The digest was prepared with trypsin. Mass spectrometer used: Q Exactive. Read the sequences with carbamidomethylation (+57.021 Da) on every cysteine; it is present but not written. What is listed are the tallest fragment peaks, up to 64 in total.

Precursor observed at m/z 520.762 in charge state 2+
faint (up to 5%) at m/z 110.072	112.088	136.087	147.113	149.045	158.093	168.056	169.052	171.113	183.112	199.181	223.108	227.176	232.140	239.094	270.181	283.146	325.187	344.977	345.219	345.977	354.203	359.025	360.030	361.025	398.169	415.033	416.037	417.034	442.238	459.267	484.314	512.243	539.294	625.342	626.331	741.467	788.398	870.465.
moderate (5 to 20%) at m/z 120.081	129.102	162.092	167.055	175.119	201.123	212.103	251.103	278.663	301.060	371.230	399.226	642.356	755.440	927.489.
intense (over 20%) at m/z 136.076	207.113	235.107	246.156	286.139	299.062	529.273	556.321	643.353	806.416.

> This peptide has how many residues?
Length: 9 residues.

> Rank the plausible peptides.
SFYSPNLGR
Match confidence: 0.99

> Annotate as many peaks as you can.
y1 175.119
y2 232.140
y3 345.219
y4 459.267
y5 556.321
y5(2+) 278.663
y6 643.353
y7 806.416
b2 235.107
b3 398.169
y1-NH3 158.093
y4-NH3 442.238
y5-NH3 539.294
y6-H2O 625.342
y6-NH3 626.331
y7-H2O 788.398
a2 207.113
precursor-NH3(2+) 512.243
internal PN 212.103
internal YS-CO 223.108
internal YS 251.103
internal PNL 325.187
R-NH3 immonium 112.088
F immonium 120.081
Y immonium 136.076
Likely co-fragmented peptide: LGDIIPADAR, charge 2, m/z 520.79; its peaks: b2 171.113, y2 246.156, b3 286.139, b4 399.226, y5 529.273, y6 642.356, y7 755.440, y8 870.465, y9 927.489